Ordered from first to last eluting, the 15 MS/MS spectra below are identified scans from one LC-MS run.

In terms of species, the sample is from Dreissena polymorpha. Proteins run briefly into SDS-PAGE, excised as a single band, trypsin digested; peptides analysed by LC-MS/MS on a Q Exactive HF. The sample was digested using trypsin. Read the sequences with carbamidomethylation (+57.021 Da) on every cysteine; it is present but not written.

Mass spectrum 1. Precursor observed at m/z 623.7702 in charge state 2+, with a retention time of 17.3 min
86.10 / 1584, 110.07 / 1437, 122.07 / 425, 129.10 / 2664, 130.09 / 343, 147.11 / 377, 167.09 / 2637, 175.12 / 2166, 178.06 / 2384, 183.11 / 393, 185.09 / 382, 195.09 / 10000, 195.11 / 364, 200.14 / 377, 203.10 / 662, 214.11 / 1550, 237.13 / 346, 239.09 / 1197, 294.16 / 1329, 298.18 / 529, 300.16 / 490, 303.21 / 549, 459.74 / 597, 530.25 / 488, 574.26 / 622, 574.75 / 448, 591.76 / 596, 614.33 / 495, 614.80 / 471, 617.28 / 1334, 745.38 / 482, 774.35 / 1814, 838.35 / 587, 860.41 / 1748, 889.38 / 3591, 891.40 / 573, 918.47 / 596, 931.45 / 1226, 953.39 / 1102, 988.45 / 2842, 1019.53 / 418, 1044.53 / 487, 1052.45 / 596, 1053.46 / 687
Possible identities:
#1 GHVDCGM(+15.99)GLER (prob. 90%)
Matched peaks:
195.09 → b2
889.38 → y8-CH4SO
988.45 → y9-CH4SO
167.09 → a2
175.12 → y1
774.35 → y7-CH4SO
86.10 → imm. L/I
110.07 → imm. H
294.16 → b3
953.39 → y8
1053.46 → y9 M+1
1052.45 → y9
838.35 → y7
614.33 → y6-CH4SO
300.16 → GLE internal

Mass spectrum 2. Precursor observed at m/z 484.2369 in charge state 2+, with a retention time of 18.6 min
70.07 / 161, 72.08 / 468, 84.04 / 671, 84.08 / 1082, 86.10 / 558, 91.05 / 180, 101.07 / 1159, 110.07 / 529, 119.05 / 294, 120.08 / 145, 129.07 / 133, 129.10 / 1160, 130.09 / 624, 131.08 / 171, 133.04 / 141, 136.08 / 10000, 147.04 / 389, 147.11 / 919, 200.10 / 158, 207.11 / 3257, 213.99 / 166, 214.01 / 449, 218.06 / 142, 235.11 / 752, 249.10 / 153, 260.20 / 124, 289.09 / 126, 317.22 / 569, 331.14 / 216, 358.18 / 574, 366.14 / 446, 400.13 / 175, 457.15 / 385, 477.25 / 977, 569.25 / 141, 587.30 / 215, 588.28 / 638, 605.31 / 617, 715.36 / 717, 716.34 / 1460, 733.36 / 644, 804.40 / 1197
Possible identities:
#1 YAQQCGLK (prob. 99%)
Matched peaks:
136.08 → imm. Y
207.11 → a2
716.34 → y6-NH3
804.40 → y7
129.10 → y1-H2O
101.07 → imm. Q
84.08 → imm. K-NH3
477.25 → y4
147.11 → y1
235.11 → b2
84.04 → imm. Q-NH3
733.36 → y6
588.28 → y5-NH3
130.09 → y1-NH3
605.31 → y5
317.22 → y3
86.10 → imm. L/I
331.14 → CGL internal
200.10 → AQ internal
218.06 → CG internal
133.04 → imm. C(cam)
289.09 → QC internal
260.20 → y2

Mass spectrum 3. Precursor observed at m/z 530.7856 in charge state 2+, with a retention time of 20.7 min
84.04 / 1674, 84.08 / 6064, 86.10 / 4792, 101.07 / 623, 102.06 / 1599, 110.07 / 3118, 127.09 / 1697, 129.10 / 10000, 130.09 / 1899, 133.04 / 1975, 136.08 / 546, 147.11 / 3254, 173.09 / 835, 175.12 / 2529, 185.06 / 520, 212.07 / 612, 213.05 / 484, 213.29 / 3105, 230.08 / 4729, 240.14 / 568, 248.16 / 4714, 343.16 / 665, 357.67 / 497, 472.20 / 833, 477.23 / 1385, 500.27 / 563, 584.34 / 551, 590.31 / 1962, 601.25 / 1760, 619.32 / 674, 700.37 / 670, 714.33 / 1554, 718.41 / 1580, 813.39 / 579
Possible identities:
#1 DNLKLNDTK (prob. 99%)
Matched peaks:
129.10 → y1-H2O
84.08 → imm. K-NH3
86.10 → imm. L/I
230.08 → b2
248.16 → y2
147.11 → y1
590.31 → y5
130.09 → y1-NH3
718.41 → y6
477.23 → y4
343.16 → b3
212.07 → b2-H2O
584.34 → b5
213.05 → b2-NH3

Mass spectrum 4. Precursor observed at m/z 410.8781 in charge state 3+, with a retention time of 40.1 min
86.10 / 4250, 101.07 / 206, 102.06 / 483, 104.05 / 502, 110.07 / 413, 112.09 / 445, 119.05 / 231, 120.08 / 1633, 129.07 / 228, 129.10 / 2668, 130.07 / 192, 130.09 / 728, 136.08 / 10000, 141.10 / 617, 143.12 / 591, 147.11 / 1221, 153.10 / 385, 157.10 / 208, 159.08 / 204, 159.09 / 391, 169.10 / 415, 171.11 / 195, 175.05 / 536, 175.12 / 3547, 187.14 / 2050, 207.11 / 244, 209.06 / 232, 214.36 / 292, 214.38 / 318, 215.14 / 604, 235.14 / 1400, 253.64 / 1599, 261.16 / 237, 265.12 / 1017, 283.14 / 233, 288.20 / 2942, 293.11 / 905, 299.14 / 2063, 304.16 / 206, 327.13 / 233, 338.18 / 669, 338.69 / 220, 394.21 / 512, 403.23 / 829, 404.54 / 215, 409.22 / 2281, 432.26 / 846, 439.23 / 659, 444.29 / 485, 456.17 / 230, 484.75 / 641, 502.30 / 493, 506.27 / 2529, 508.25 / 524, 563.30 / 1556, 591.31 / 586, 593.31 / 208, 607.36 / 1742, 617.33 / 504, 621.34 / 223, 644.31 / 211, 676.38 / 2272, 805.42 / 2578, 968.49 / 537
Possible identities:
#1 VYYELMKER (prob. 99%)
Matched peaks:
136.08 → imm. Y
86.10 → imm. L/I
175.12 → y1
805.42 → y6
676.38 → y5
299.14 → YY-CO internal
563.30 → y4
235.14 → a2
265.12 → YE-CO internal
293.11 → YE internal
432.26 → y3
484.75 → y7^2
968.49 → y7
394.21 → y6-H2O^2
104.05 → imm. M
102.06 → imm. E
112.09 → imm. R-NH3
327.13 → YY internal
456.17 → YYE internal
338.69 → y5^2
304.16 → y2

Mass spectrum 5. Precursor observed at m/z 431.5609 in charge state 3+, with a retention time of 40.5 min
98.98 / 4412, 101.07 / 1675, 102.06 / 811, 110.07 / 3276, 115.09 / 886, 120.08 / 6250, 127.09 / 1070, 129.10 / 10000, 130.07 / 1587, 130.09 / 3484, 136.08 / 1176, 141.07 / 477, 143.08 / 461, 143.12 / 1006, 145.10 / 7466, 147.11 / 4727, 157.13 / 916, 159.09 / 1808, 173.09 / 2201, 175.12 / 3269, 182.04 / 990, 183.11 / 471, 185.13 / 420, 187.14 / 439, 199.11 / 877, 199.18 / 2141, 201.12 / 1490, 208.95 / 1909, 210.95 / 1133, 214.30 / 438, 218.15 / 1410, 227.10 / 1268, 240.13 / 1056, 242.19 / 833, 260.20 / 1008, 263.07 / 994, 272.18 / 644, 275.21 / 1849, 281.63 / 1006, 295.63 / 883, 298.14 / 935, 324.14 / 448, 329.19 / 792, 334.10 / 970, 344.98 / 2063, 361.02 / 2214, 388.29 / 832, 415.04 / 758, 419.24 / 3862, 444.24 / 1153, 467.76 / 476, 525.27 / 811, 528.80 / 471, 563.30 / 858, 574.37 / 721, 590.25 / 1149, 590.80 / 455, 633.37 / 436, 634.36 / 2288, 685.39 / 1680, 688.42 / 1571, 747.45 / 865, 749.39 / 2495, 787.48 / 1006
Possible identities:
#1 TAADM(+15.99)VNWLKK (prob. 99%)
Matched peaks:
129.10 → y1-H2O
145.10 → a2
147.11 → y1
130.09 → y1-NH3
173.09 → b2
275.21 → y2
159.09 → imm. W
688.42 → y5
787.48 → y6
334.10 → ADM(+15.99) internal
388.29 → y3
525.27 → y8^2
574.37 → y4
467.76 → y7^2

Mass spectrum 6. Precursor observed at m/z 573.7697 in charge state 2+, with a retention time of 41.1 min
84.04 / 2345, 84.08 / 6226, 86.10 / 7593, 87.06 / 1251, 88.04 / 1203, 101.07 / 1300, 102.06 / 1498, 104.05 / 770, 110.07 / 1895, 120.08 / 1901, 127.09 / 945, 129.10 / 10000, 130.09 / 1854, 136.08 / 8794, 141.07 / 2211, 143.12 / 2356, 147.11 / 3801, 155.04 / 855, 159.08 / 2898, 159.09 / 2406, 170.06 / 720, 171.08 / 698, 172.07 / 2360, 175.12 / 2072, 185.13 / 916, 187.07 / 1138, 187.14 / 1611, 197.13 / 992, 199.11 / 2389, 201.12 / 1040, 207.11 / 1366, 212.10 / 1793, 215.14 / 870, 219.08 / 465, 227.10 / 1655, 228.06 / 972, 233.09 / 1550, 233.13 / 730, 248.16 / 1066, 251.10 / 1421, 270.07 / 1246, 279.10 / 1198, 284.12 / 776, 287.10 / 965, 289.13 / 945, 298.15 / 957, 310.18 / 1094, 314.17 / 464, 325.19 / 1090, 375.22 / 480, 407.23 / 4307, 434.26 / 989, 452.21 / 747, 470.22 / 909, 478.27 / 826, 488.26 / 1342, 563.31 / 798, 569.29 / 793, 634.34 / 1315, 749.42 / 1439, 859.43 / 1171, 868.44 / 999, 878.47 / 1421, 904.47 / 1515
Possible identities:
#1 YDSFAESVTK (prob. 99%)
Matched peaks:
129.10 → y1-H2O
136.08 → imm. Y
84.08 → imm. K-NH3
147.11 → y1
84.04 → imm. E-H2O
120.08 → imm. F
130.09 → y1-NH3
102.06 → imm. E
251.10 → a2
634.34 → y6
88.04 → imm. D
279.10 → b2
248.16 → y2
868.44 → y8
434.26 → y4
563.31 → y5

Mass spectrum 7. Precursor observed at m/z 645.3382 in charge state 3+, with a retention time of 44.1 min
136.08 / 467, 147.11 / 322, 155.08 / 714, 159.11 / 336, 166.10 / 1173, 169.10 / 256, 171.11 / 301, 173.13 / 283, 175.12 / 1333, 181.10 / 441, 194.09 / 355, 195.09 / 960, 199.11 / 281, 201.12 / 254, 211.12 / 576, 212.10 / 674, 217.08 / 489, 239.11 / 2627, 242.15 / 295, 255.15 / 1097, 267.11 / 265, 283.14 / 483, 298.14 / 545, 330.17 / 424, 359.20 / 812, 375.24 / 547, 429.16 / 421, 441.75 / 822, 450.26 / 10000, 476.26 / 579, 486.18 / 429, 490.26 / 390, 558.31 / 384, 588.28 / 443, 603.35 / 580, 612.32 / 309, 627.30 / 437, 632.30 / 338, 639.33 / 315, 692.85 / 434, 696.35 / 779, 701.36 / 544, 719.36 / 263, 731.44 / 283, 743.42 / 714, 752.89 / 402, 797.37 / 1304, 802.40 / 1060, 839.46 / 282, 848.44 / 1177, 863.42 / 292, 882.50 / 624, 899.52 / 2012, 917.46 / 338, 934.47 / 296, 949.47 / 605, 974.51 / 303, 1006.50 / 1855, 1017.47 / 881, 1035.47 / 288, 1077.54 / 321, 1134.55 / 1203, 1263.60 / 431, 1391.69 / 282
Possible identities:
#1 VSELIKECNEKLDSLR picked at isotope +1 (prob. 90%)
Matched peaks:
175.12 → y1
1134.55 → y9
696.35 → y11^2
603.35 → y5
375.24 → y3
298.14 → b3-H2O
1263.60 → y10
752.89 → y12^2
490.26 → y4
632.30 → y10^2
159.11 → a2
639.33 → p-NH3^3
731.44 → y6
1391.69 → y11
169.10 → b2-H2O

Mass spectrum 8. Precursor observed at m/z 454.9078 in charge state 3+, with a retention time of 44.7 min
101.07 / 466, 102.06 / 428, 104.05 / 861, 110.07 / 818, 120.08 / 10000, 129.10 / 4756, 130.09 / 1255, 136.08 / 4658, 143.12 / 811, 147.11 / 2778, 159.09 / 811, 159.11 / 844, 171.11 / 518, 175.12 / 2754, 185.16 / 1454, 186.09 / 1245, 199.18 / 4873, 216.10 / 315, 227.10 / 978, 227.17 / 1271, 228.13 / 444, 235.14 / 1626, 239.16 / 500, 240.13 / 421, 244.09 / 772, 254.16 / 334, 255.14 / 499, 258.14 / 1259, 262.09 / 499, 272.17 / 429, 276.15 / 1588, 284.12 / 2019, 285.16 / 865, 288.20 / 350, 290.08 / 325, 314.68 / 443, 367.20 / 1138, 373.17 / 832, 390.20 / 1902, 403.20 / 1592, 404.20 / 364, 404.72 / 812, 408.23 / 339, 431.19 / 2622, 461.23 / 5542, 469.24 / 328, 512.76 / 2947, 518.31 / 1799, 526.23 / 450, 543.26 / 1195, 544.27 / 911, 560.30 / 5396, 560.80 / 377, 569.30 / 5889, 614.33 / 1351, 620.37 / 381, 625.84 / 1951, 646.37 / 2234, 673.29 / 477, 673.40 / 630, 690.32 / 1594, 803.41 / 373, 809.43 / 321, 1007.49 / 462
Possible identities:
#1 KMPEGFLVANEK (prob. 99%)
Matched peaks:
120.08 → imm. F
461.23 → y4
560.30 → y5
129.10 → y1-H2O
147.11 → y1
431.19 → PEGF internal
284.12 → PEG internal
390.20 → y3
690.32 → b6
276.15 → y2
258.14 → y2-H2O
130.09 → y1-NH3
543.26 → b5
285.16 → VAN internal
104.05 → imm. M
373.17 → y3-NH3
526.23 → b5-NH3
102.06 → imm. E
803.41 → b7

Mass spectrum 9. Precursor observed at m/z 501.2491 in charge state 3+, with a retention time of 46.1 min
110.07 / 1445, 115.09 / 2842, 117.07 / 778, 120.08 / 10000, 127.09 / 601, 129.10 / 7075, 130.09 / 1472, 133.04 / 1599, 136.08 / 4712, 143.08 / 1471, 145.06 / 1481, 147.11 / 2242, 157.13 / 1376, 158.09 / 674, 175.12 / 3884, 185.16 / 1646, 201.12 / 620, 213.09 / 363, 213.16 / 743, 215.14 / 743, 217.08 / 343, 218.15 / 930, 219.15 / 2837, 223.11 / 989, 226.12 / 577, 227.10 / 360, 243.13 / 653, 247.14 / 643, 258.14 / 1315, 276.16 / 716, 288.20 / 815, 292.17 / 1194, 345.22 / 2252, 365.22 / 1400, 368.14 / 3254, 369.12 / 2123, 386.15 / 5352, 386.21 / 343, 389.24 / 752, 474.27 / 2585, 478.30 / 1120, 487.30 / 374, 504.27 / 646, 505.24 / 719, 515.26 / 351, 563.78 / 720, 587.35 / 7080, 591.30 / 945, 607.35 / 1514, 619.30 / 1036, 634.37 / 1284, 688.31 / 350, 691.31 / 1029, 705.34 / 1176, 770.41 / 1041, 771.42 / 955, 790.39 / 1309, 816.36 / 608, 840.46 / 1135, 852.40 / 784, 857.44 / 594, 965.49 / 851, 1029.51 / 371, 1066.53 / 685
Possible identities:
#1 FVEPEEHFQAIR (prob. 90%)
Matched peaks:
120.08 → imm. F
175.12 → y1
219.15 → a2
110.07 → imm. H
634.37 → y5
619.30 → y10-H2O^2
771.42 → y6
288.20 → y2
563.78 → y9^2
158.09 → y1-NH3
247.14 → b2
487.30 → y4
1029.51 → y8
515.26 → y8^2
Probable co-eluting peptide: AAYKTLFNSDIEK (3+, m/z 500.60): b2 143.08, y1 147.11, y2 276.16, y3 389.24, y4 504.27, y5 591.30, y6 705.34, y8 965.49, y9 1066.53

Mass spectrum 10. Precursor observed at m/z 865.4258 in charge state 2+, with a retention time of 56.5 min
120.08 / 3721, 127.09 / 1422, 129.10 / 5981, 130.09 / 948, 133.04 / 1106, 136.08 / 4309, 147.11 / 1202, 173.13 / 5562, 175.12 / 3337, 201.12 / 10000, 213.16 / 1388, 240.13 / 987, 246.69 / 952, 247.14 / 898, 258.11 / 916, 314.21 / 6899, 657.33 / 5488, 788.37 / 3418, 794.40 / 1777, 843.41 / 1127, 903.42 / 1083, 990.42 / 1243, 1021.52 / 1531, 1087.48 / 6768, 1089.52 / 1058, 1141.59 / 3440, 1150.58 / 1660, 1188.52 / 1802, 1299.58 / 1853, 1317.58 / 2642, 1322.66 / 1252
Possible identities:
#1 SILVETPSDMPEHFK (prob. 99%)
Matched peaks:
201.12 → b2
314.21 → b3
1087.48 → y9
129.10 → y1-H2O
173.13 → a2
657.33 → y5
120.08 → imm. F
788.37 → y6
1317.58 → y11
1299.58 → y11-H2O
1188.52 → y10
213.16 → LV internal
990.42 → y8
147.11 → y1
903.42 → y7
130.09 → y1-NH3

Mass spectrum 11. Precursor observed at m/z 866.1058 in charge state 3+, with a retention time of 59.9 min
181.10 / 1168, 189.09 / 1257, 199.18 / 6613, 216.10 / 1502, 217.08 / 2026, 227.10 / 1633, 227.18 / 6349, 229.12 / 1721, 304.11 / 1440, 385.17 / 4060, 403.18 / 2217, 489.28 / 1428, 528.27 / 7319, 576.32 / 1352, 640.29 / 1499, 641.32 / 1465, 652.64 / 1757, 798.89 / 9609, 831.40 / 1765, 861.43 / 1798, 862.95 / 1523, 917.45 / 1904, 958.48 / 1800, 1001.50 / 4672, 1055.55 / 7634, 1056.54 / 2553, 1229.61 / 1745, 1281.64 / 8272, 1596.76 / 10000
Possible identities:
#1 LLASQSDVSVPSMPEPPKEDLNSR (prob. 90%)
Matched peaks:
1596.76 → y14
798.89 → y14^2
1281.64 → y11
1055.55 → y9
528.27 → y9^2
199.18 → a2
227.18 → b2
861.43 → y7
229.12 → DL internal
227.10 → PE internal
216.10 → SQ internal
641.32 → y11^2
489.28 → y4

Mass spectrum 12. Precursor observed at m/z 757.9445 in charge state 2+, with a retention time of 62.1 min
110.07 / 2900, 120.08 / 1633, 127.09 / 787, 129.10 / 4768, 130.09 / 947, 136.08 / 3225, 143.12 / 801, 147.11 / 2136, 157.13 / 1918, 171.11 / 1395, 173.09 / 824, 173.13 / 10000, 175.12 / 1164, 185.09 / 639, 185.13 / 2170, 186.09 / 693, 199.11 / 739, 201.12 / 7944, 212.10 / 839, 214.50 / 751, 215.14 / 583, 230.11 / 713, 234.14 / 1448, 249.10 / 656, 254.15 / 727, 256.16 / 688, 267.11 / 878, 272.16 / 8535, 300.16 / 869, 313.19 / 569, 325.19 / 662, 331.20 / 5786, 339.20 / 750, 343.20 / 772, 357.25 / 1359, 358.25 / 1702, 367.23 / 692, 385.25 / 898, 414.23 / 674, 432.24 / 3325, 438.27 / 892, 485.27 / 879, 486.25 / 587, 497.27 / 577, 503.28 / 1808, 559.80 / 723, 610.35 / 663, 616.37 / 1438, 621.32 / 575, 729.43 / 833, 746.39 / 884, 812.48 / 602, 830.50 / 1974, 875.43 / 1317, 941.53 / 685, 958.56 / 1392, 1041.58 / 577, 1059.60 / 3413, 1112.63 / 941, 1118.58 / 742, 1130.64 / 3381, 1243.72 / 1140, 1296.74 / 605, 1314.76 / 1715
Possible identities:
#1 TVALATQTLLATPSK (prob. 99%)
Matched peaks:
173.13 → a2
272.16 → b3
201.12 → b2
331.20 → y3
129.10 → y1-H2O
1059.60 → y10
1130.64 → y11
432.24 → y4
185.13 → AL internal
147.11 → y1
830.50 → y8
157.13 → AL-CO internal
503.28 → y5
1314.76 → y13
234.14 → y2
616.37 → y6
171.11 → VA internal
958.56 → y9
357.25 → a4
1243.72 → y12
130.09 → y1-NH3
1112.63 → y11-H2O
385.25 → b4
438.27 → b5-H2O
485.27 → y5-H2O
212.10 → TQ-H2O internal
173.09 → AT internal
143.12 → VA-CO internal
343.20 → QTL internal
199.11 → TP internal
254.15 → b3-H2O
230.11 → TQ internal
367.23 → b4-H2O
256.16 → ALA internal
941.53 → y9-NH3
414.23 → y4-H2O
325.19 → QTL-H2O internal
185.09 → PS internal
1296.74 → y13-H2O
812.48 → y8-H2O
215.14 → TL internal
1041.58 → y10-H2O
313.19 → y3-H2O

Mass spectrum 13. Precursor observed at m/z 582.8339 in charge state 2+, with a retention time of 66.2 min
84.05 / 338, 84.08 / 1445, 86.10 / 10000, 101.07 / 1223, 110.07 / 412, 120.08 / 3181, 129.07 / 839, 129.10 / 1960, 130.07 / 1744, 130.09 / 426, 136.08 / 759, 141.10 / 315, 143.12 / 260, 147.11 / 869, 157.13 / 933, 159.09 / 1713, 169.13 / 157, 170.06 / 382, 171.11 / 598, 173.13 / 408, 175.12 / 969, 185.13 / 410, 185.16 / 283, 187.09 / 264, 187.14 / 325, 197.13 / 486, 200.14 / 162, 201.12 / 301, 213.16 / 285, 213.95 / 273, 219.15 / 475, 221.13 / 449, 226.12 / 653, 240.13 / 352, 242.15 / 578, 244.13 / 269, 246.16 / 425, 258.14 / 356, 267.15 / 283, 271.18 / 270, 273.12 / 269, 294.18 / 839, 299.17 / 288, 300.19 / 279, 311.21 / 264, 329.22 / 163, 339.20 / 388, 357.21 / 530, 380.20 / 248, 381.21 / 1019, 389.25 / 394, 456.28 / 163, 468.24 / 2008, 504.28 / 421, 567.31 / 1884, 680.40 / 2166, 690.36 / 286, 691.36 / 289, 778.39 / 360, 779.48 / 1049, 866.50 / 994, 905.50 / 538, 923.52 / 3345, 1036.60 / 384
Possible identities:
#1 GALGSVIVSSFK (prob. 99%)
Matched peaks:
86.10 → imm. L/I
923.52 → y9
120.08 → imm. F
680.40 → y6
468.24 → y4
129.10 → y1-H2O
567.31 → y5
84.08 → imm. K-NH3
101.07 → a2
381.21 → y3
866.50 → y8
157.13 → AL-CO internal
147.11 → y1
294.18 → y2
129.07 → b2
226.12 → GSV-H2O internal
171.11 → LG internal
242.15 → b3
905.50 → y9-H2O
357.21 → LGSV internal
130.09 → y1-NH3
185.13 → AL internal
1036.60 → y10
258.14 → LGS internal
240.13 → LGS-H2O internal
299.17 → b4
213.16 → VI internal
185.16 → VI-CO internal
300.19 → SVI internal
271.18 → a4
244.13 → GSV internal
143.12 → LG-CO internal

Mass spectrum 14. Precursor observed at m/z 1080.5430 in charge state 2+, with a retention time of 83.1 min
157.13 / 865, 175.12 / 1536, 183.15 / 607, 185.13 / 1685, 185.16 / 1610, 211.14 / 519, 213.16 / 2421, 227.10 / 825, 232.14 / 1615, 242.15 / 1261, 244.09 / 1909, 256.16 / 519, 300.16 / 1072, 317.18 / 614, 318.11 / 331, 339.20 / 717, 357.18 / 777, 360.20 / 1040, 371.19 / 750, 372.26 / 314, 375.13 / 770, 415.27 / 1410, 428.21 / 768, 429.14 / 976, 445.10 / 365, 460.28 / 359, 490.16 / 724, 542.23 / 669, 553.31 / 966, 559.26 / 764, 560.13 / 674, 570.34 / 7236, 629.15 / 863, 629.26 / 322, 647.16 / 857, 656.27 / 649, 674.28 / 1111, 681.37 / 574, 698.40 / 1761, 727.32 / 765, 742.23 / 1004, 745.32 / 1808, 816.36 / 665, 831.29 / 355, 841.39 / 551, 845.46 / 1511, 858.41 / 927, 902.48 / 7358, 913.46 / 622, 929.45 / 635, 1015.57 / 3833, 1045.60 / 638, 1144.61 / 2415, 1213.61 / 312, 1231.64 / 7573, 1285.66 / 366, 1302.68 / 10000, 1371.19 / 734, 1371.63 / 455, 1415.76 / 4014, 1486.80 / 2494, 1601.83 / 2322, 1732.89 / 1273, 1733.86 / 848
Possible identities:
#1 ALDQMDALASEIGFQPLQGR (prob. 99%)
Matched peaks:
1302.68 → y12
1231.64 → y11
902.48 → y8
570.34 → y5
1415.76 → y13
1015.57 → y9
1486.80 → y14
1144.61 → y10
1601.83 → y15
244.09 → DQ internal
745.32 → b7
698.40 → y6
185.13 → b2
232.14 → y2
175.12 → y1
845.46 → y7
1732.89 → y16
242.15 → LQ internal
674.28 → b6
300.16 → b3
360.20 → y3
553.31 → y5-NH3
858.41 → b8
157.13 → a2
357.18 → LDQ internal
375.13 → DQM internal
428.21 → b4
727.32 → b7-H2O
559.26 → b5
371.19 → DALA internal
490.16 → DQMD internal
339.20 → QPL internal
542.23 → b5-NH3
656.27 → b6-H2O
929.45 → b9
183.15 → PL-CO internal
681.37 → y6-NH3
841.39 → b8-NH3
211.14 → PL internal
256.16 → ALA internal
1285.66 → y12-NH3
318.11 → MDA internal

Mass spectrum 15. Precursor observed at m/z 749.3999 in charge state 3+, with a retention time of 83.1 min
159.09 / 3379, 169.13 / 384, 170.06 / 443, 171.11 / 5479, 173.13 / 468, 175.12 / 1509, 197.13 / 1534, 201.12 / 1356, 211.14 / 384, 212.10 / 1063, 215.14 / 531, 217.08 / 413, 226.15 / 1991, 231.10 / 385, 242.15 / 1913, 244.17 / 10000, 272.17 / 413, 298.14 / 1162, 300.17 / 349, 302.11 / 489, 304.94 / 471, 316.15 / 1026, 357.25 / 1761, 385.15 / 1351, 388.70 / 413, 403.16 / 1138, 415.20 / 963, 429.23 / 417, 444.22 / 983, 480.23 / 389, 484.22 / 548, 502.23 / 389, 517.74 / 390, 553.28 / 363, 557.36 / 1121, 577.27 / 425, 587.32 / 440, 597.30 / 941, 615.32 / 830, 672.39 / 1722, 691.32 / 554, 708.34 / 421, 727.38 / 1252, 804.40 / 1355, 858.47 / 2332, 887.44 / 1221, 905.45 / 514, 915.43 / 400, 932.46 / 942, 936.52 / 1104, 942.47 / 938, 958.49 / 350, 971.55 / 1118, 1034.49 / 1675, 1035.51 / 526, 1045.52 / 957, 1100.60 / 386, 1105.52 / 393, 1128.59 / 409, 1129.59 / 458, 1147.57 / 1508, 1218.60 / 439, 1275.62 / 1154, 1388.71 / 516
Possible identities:
#1 GLAPNLHDNLTELWDTVIPK (prob. 99%)
Matched peaks:
244.17 → y2
171.11 → b2
159.09 → imm. W
858.47 → y7
226.15 → y2-H2O
242.15 → b3
357.25 → y3
672.39 → y6
197.13 → LT-H2O internal
201.12 → TV internal
385.15 → WDT-H2O internal
298.14 → DTV-H2O internal
1275.62 → b12
403.16 → WDT internal
557.36 → y5
971.55 → y8
212.10 → PN internal
316.15 → DTV internal
415.20 → LWD internal
932.46 → b9
215.14 → LT internal
1388.71 → b13
302.11 → WD internal
173.13 → TV-CO internal
1129.59 → b11-H2O M+1
577.27 → PNLHD internal
429.23 → DTVI internal
217.08 → DT internal
1128.59 → b11-H2O
915.43 → b9-NH3
502.23 → WDTV internal
1100.60 → y9
231.10 → TE internal
211.14 → IP internal
300.17 → LW internal